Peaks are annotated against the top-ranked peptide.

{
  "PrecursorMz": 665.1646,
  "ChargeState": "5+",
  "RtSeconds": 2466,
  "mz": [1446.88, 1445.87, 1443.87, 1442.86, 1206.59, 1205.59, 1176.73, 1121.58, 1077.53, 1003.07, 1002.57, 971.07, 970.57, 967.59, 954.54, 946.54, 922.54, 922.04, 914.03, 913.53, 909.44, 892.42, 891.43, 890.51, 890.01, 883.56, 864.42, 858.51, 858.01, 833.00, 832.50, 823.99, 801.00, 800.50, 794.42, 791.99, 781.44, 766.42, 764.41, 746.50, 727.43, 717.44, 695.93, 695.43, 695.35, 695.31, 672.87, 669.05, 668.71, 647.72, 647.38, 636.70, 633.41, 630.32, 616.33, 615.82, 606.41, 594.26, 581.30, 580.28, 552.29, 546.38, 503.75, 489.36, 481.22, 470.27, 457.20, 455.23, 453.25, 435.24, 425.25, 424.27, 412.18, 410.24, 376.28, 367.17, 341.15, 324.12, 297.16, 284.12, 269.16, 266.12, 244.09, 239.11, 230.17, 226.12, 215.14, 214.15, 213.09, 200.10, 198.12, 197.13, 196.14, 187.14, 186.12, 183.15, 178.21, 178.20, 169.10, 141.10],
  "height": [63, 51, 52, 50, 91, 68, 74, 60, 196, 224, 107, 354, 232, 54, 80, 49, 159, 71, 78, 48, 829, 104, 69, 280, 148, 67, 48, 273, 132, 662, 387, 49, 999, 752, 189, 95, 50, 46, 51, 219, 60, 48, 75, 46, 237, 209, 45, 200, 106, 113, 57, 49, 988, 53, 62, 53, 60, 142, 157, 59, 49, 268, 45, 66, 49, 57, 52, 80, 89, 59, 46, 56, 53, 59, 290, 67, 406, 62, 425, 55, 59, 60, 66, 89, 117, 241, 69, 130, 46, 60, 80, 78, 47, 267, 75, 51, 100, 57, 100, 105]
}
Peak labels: 187.14 -> a2, 197.13 -> b2-H2O, 215.14 -> b2, 230.17 -> tag ion, 284.12 -> internal DPA, 297.16 -> internal PAQ, 341.15 -> internal PQD, 367.17 -> internal THQ, 376.28 -> y1, 410.24 -> internal PAQL, 412.18 -> internal DPAQ, 424.27 -> internal PIGR, 425.25 -> a4, 435.24 -> b4-H2O, 453.25 -> b4, 455.23 -> b8++, 457.20 -> internal QNVD, 481.22 -> internal THQN, 489.36 -> y2, 503.75 -> b9++, 546.38 -> y3, 581.30 -> b5, 633.41 -> y4, 668.71 -> y16+++, 669.05 -> y16+++ isotope, 695.35 -> b6, 695.43 -> y11-CH4SO++, 695.93 -> y11-CH4SO++ isotope, 727.43 -> y11++, 746.50 -> y5, 766.42 -> a7, 794.42 -> b7, 800.50 -> y13-CH4SO++, 801.00 -> y13-CH4SO++ isotope, 823.99 -> y13-NH3++, 832.50 -> y13++, 833.00 -> y13++ isotope, 858.01 -> y14-CH4SO++, 883.56 -> y6, 890.01 -> y14++, 890.51 -> y14++ isotope, 891.43 -> b8-H2O, 892.42 -> b8-NH3, 909.44 -> b8, 970.57 -> y16-CH4SO++, 971.07 -> y16-CH4SO++ isotope, 1002.57 -> y16++, 1003.07 -> y16++ isotope, 1077.53 -> b10, 1176.73 -> y9-CH4SO, 1205.59 -> b11, 1206.59 -> b11 isotope
Sequence: TLTHQNVDPAQLPQDPIGRPIM(ox)HLSGIK(tmt) - 95%
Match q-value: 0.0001; Species: Mus musculus; Precursor neutral mass: 3320.787 Da; Order taken from the database: T1-L2, T3-H4, P13-Q14, P16-I17, G18-M22

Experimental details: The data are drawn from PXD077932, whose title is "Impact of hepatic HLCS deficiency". The origin of the sample is Mus musculus. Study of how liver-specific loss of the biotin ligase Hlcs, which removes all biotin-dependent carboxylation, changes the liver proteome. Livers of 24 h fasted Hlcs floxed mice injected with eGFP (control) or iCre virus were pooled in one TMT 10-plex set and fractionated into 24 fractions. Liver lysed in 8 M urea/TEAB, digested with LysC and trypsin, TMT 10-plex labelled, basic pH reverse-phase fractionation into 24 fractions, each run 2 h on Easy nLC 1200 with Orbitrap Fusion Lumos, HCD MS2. The sample: run type: fraction series; material: liver; genotype: Hlcs floxed; time: 24 h fasted; tmt mix: eGFP-injected control and iCre-injected Hlcs liver knockout; fraction: 2. Protease: trypsin. Instrument = Orbitrap Fusion Lumos; fragmentation = HCD.